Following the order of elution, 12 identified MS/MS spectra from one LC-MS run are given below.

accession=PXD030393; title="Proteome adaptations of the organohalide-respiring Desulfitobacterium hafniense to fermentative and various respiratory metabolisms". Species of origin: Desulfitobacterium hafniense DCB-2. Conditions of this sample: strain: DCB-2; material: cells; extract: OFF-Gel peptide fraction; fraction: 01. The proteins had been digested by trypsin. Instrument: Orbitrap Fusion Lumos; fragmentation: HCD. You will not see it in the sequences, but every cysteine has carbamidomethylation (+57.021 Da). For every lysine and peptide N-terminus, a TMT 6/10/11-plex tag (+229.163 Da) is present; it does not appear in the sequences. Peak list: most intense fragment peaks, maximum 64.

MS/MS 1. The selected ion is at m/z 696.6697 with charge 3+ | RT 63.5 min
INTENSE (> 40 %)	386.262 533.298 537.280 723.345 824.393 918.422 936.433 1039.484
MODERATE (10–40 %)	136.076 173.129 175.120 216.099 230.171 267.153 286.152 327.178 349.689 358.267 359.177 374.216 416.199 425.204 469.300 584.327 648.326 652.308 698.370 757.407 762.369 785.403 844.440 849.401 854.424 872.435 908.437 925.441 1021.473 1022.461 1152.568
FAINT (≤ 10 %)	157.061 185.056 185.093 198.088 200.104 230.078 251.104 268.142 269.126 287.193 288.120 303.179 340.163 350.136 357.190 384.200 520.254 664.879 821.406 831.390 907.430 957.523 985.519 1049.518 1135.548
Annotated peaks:
ion	m/z
y1 +R	175.120
y2 +Q	303.179
y3 +A	374.216
y4 +Y	537.280
y5 +D	652.308
y6 +A	723.345
y7 +T	824.393
y8 +T	925.441
y9 +N	1039.484
y10 +I	1152.568
b1 +G	287.193
b2 +V	386.262
b3 +M(ox)	533.298
b4 +D	648.326
b5 +N	762.369
b6 +S	849.401
b7 +S	936.433
b8 +I	1049.518
y2-17	286.152
y3-17	357.190
y8-18	907.430
y9-18	1021.473
y9-17	1022.461
y10-17	1135.548
b3-64	469.300
b4-64	584.327
b5-64	698.370
b6-64	785.403
b6-18	831.390
b7-64	872.435
b7-18	918.422
b8-64	985.519
a2	358.267
a6	821.406
a7	908.437
int(NT-18)	198.088
int(AQ)	200.104
int(NT)	216.099
int(DN)	230.078
int(TAD)	288.120
int(ADY)	350.136
imm(Y)	136.076
intact tag	230.171
Proposed peptide: GVM(ox)DNSSINTTADYAQR
Assignment confidence: very strong
Could also be: none found
Mass error: +3.8 ppm

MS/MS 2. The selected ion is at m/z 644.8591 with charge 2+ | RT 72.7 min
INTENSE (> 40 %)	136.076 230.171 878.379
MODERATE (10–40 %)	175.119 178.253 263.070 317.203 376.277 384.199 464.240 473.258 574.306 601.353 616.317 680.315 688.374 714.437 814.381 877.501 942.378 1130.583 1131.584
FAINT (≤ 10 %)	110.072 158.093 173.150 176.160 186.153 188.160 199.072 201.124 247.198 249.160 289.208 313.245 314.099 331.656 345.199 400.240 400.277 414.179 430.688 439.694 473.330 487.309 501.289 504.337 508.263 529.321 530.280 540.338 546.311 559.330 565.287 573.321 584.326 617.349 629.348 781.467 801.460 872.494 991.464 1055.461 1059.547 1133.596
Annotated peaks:
ion	m/z
y1 +R	175.119
b1 +S	317.203
b3 +LE	559.330
b4 +E	688.374
b5 +L	801.460
b6 +A	872.494
y1-17	158.093
a1	289.208
intact tag	230.171
Proposed peptide: SLEELAQNR
Assignment confidence: strong
Could also be: none found
Mass error: +3.9 ppm

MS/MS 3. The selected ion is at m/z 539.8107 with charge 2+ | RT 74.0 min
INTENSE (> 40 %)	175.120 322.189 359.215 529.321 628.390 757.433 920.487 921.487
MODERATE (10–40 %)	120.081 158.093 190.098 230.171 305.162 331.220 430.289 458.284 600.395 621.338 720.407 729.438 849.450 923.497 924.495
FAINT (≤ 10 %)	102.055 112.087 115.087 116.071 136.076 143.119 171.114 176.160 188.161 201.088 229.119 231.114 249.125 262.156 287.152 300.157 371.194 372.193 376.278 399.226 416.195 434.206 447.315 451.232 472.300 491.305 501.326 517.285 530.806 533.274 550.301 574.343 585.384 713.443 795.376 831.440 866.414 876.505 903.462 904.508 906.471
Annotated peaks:
ion	m/z
y1 +R	175.120
y2 +F	322.189
y3 +E	451.232
y4 +V	550.301
y5 +A	621.338
y6 +V	720.407
b1 +E	359.215
b2 +V	458.284
b3 +A	529.321
b4 +V	628.390
b5 +E	757.433
b6 +F	904.508
y1-17	158.093
y2-17	305.162
y3-17	434.206
y4-17	533.274
a1	331.220
a2	430.289
a3	501.326
a4	600.395
a5	729.438
a6	876.505
precursor-18^2	530.806
int(VA-28)	143.119
int(VA)	171.114
int(VE)	229.119
int(AVE)	300.157
int(VAVE)	399.226
imm(E)	102.055
imm(R-17)	112.087
imm(F)	120.081
intact tag	230.171
Proposed peptide: EVAVEFR
Assignment confidence: very strong
Could also be: none found
Mass error: +4.4 ppm

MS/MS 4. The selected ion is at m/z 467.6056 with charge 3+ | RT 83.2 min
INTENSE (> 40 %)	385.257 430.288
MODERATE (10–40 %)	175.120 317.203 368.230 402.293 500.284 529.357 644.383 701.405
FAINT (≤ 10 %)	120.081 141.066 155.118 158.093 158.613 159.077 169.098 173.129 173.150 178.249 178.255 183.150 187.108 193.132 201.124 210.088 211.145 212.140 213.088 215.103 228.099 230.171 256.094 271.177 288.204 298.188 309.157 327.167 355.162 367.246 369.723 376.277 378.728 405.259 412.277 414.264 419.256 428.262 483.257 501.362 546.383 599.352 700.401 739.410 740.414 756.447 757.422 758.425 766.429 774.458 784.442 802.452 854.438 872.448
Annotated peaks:
ion	m/z
y1 +R	175.120
y2 +I	288.204
y3 +P	385.257
y3^2	193.132
y4 +D	500.284
y5 +V	599.352
y6 +T	700.401
y7 +G	757.422
y8 +D	872.448
b1 +S	317.203
b2 +L	430.288
b3 +V	529.357
b4 +D	644.383
b5 +G	701.405
b6 +T	802.452
y1-17	158.093
y2-17	271.177
y3-18	367.246
y3-17	368.230
y4-17	483.257
y7-18	739.410
y8-18	854.438
b2-18	412.277
b6-18	784.442
a2	402.293
a3	501.362
a6	774.458
int(GT-18)	141.066
int(GT)	159.077
int(TV-28)	173.129
int(PI-28)	183.150
int(VD-28)	187.108
int(TV)	201.124
int(PI)	211.145
int(DP)	213.088
int(VD)	215.103
intact tag	230.171
Proposed peptide: SLVDGTVDPIR
Assignment confidence: very strong
Could also be: none found
Mass error: +5.4 ppm

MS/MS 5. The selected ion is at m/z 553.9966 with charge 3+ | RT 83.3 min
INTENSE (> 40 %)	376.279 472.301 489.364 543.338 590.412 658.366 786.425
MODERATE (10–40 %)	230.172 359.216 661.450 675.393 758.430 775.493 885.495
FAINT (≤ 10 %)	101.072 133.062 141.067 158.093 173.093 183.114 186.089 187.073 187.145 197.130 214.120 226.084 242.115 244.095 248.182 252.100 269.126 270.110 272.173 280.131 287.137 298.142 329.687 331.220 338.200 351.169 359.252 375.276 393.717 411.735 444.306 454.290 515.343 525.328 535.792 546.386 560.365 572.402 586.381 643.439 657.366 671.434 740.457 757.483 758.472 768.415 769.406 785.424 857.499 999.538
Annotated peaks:
ion	m/z
y1 +K	376.279
y2 +L	489.364
y3 +T	590.412
y4 +A	661.450
y5 +N	775.493
b1 +E	359.216
b2 +L	472.301
b3 +A	543.338
b4 +D	658.366
b5 +Q	786.425
b6 +V	885.495
b7 +N	999.538
y1-17	359.252
y3-18	572.402
y4-18	643.439
y5-18	757.483
y5-17	758.472
b2-18	454.290
b3-18	525.328
b5-18	768.415
b5-17	769.406
a1	331.220
a2	444.306
a3	515.343
a5	758.430
a6	857.499
int(NA-28)	158.093
int(AT)	173.093
int(NA)	186.089
int(AD)	187.073
int(VN)	214.120
int(DQ)	244.095
int(NAT-18)	269.126
int(NAT)	287.137
imm(Q)	101.072
intact tag	230.172
Proposed peptide: ELADQVNATLK
Assignment confidence: very strong
Could also be: none found
Mass error: +4.3 ppm

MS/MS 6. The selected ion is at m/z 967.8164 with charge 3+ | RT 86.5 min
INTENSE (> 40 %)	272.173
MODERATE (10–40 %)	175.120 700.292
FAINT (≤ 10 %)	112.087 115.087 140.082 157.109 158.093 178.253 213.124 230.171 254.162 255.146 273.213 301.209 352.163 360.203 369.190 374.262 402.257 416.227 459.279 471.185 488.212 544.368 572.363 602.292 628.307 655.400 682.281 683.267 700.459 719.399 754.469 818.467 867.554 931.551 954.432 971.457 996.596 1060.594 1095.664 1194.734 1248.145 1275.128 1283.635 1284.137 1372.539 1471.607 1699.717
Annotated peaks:
ion	m/z
y1 +R	175.120
y2 +P	272.173
y8	971.457
b1 +A	301.209
b2 +T	402.257
b3 +G	459.279
b4 +L	572.363
b5 +M(ox)	719.399
b6 +V	818.467
b7 +I	931.551
b8 +E	1060.594
y1-18	157.109
y1-17	158.093
y2-18	254.162
y2-17	255.146
y3-18	369.190
y8-17	954.432
b5-64	655.400
b6-64	754.469
b7-64	867.554
b8-64	996.596
b9-64	1095.664
b10-64	1194.734
a1	273.213
a2	374.262
a4	544.368
int(DRES)	488.212
int(PDRESD)	700.292
imm(R-17)	112.087
intact tag	230.171
Proposed peptide: ATGLM(ox)VIEVVNSNANGDPDRESDPR
Assignment confidence: strong
Could also be: none found
Mass error: +4.7 ppm

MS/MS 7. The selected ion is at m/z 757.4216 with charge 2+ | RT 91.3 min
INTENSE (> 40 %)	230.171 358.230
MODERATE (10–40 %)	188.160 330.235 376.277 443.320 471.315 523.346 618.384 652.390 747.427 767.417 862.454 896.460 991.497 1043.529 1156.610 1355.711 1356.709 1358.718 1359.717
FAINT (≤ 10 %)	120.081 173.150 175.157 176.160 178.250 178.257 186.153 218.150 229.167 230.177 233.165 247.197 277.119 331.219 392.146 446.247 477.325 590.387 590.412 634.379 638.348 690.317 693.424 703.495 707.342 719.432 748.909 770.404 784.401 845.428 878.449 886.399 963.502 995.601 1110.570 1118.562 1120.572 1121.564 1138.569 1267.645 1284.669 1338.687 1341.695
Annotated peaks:
ion	m/z
y1 +K	376.277
y2 +F	523.346
y3 +E	652.390
y4 +D	767.417
y5 +E	896.460
y6 +F	1043.529
y7 +I	1156.610
b1 +Q	358.230
b2 +I	471.315
b3 +F	618.384
b4 +E	747.427
b5 +D	862.454
b6 +E	991.497
b7 +F	1138.569
y3-18	634.379
y5-18	878.449
b5-17	845.428
a1	330.235
a2	443.320
a3	590.387
a4	719.432
a6	963.502
a7	1110.570
precursor-17^2	748.909
int(FE)	277.119
int(FED)	392.146
imm(F)	120.081
intact tag	230.171
Proposed peptide: QIFEDEFK
Assignment confidence: very strong
Could also be: none found
Mass error: +3.7 ppm

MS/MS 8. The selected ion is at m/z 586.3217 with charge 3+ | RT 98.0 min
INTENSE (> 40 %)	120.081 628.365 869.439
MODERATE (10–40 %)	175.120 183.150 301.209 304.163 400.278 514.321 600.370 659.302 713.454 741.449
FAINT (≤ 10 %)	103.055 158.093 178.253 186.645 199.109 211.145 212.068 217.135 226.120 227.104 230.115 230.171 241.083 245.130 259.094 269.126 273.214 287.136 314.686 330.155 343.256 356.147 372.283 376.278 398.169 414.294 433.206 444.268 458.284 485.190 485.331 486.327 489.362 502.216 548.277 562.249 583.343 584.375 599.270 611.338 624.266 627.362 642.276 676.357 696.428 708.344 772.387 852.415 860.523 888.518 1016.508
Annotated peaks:
ion	m/z
y1 +R	175.120
y2 +E	304.163
y3 +E	433.206
y4 +E	562.249
y5 +P	659.302
y5^2	330.155
y6 +L	772.387
y7 +P	869.439
y8 +F	1016.508
b1 +A	301.209
b2 +V	400.278
b3 +N	514.321
b4 +N	628.365
b5 +L	741.449
b6 +F	888.518
y1-17	158.093
y2-17	287.136
y5-17	642.276
y7-17	852.415
b4-17	611.338
a1	273.214
a2	372.283
a3	486.327
a4	600.370
a5	713.454
a6	860.523
int(PL-28)	183.150
int(PE-28)	199.109
int(PL)	211.145
int(FP-28)	217.135
int(PE)	227.104
int(EE-18)	241.083
int(FP)	245.130
int(EE)	259.094
int(PEE)	356.147
int(PEEE)	485.190
imm(F)	120.081
intact tag	230.171
Proposed peptide: AVNNLFPLPEEER
Assignment confidence: very strong
Could also be: none found
Mass error: +4.2 ppm

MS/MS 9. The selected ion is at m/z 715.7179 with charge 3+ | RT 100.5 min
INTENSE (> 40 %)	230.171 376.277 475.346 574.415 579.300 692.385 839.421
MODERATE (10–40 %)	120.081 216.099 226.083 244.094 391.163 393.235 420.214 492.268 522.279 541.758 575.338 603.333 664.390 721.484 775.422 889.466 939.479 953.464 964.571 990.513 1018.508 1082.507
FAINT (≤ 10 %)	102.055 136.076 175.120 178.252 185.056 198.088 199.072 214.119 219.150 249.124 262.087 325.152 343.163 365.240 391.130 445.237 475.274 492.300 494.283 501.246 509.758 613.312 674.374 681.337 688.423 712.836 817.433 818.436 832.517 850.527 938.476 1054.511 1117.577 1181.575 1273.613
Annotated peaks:
ion	m/z
y1 +K	376.277
y2 +V	475.346
y3 +V	574.415
y4 +F	721.484
y5 +E	850.527
y6 +N	964.571
b1 +Y	393.235
b2 +E	522.279
b3 +G	579.300
b4 +L	692.385
b5 +M(ox)	839.421
b6 +N	953.464
b7 +E	1082.507
b8 +V	1181.575
y5-18	832.517
b4-18	674.374
b5-64	775.422
b6-64	889.466
b7-64	1018.508
b8-64	1117.577
a1	365.240
a2	494.283
a4	664.390
a7	1054.511
int(VN)	214.119
int(NE-28)	216.099
int(NE-18)	226.083
int(NE)	244.094
int(M(ox)N)	262.087
int(NEV-18)	325.152
int(NEV)	343.163
int(M(ox)NE)	391.130
int(NEF)	391.163
imm(E)	102.055
imm(F)	120.081
imm(Y)	136.076
intact tag	230.171
Proposed peptide: YEGLM(ox)NEVNEFVVK
Assignment confidence: very strong
Could also be: none found
Mass error: +4.2 ppm

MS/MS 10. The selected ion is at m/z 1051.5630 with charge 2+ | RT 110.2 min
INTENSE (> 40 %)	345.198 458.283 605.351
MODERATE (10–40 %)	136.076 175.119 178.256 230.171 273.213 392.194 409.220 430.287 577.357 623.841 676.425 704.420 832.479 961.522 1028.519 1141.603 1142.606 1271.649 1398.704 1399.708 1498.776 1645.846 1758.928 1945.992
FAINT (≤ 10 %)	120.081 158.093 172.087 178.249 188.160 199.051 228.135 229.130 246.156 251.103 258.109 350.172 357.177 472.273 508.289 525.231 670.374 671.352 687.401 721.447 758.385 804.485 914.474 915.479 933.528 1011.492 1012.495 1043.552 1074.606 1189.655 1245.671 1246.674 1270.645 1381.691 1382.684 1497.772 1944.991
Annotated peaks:
ion	m/z
y1 +R	175.119
y2 +A	246.156
y3 +Y	409.220
y4 +V	508.289
y5 +Y	671.352
y6 +S	758.385
y8 +GV	914.474
y9 +N	1028.519
y10 +L	1141.603
y11 +E	1270.645
y12 +Q	1398.704
y13 +V	1497.772
b1 +D	345.198
b2 +L	458.283
b3 +F	605.351
b4 +V	704.420
b5 +Q	832.479
b6 +E	961.522
b7 +L	1074.606
b9 +NG	1245.671
y1-17	158.093
y2-17	229.130
y3-17	392.194
y9-17	1011.492
a2	430.287
a3	577.357
a4	676.425
a5	804.485
a6	933.528
int(VQ)	228.135
int(SY)	251.103
int(QE)	258.109
int(VSY)	350.172
int(VQE)	357.177
imm(F)	120.081
imm(Y)	136.076
intact tag	230.171
y8 isotope	915.479
y9-17 isotope	1012.495
Proposed peptide: DLFVQELNGVSYVYAR
Assignment confidence: very strong
Could also be: none found
Mass error: +3.2 ppm

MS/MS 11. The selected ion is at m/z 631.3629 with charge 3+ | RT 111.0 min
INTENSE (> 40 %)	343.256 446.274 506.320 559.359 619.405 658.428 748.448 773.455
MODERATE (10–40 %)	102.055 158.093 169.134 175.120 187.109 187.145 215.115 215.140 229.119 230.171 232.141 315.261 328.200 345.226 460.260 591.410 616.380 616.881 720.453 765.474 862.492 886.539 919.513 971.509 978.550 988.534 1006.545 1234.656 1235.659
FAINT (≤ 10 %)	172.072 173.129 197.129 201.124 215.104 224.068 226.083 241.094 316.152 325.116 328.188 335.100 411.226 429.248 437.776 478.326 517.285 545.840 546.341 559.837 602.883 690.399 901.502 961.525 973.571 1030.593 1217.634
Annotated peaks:
ion	m/z
y1 +R	175.120
y2 +G	232.141
y3 +L	345.226
y4 +T	446.274
y5 +I	559.359
y6 +V	658.428
y7 +D	773.455
y8 +L	886.539
y9 +S	973.571
y10 +G	1030.593
y14^3	517.285
b1 +I	343.256
b2 +Y	506.320
b3 +L	619.405
b4 +E	748.448
b5 +N	862.492
b6 +G	919.513
b7 +S	1006.545
b9 +LD	1234.656
y1-17	158.093
y2-17	215.115
y3-17	328.200
y4-17	429.248
b6-18	901.502
b7-18	988.534
b9-17	1217.634
a1	315.261
a2	478.326
a3	591.410
a4	720.453
a7	978.550
int(NG)	172.072
int(SL-28)	173.129
int(DV-28)	187.109
int(IT-28)	187.145
int(IT-18)	197.129
int(SL)	201.124
int(DV)	215.104
int(IT)	215.140
int(LD)	229.119
int(SLD)	316.152
int(LDV)	328.188
imm(E)	102.055
intact tag	230.171
b9 isotope	1235.659
Proposed peptide: IYLENGSLDVITLGR
Assignment confidence: very strong
Could also be: none found
Mass error: +2.7 ppm

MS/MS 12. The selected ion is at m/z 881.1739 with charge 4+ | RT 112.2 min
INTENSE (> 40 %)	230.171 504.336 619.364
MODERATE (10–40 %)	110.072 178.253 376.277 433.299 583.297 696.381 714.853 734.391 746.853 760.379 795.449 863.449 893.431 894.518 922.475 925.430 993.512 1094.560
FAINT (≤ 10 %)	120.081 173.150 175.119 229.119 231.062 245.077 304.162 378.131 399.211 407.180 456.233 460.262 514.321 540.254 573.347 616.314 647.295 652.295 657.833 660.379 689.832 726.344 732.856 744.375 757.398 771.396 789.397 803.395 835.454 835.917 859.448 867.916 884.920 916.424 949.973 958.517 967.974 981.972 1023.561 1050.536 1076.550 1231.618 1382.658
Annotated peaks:
ion	m/z
y1 +R	175.119
y3 +SH	399.211
y5 +TM(ox)	647.295
y6 +I	760.379
y7 +V	859.448
y8 +V	958.517
b2 +TE	460.262
b3 +I	573.347
b4 +S	660.379
b6 +FD	922.475
b7 +A	993.512
b8 +T	1094.560
b9 +H	1231.618
b9^2	616.314
b10^2 +M(ox)	689.832
b11^2 +N	746.853
b12^2 +I	803.395
b13^2 +E	867.916
b14^2 +D	925.430
b15^2 +L	981.972
y5-64	583.297
y6-64	696.381
y7-64	795.449
y8-64	894.518
y9-64	1023.561
y12-64	1382.658
b8-18	1076.550
b14-18^2	916.424
imm(H)	110.072
imm(F)	120.081
intact tag	230.171
Proposed peptide: TEISFDATHM(ox)NIEDLIDDEEVVITM(ox)SHR
Assignment confidence: very strong
Could also be: none found
Mass error: +3.5 ppm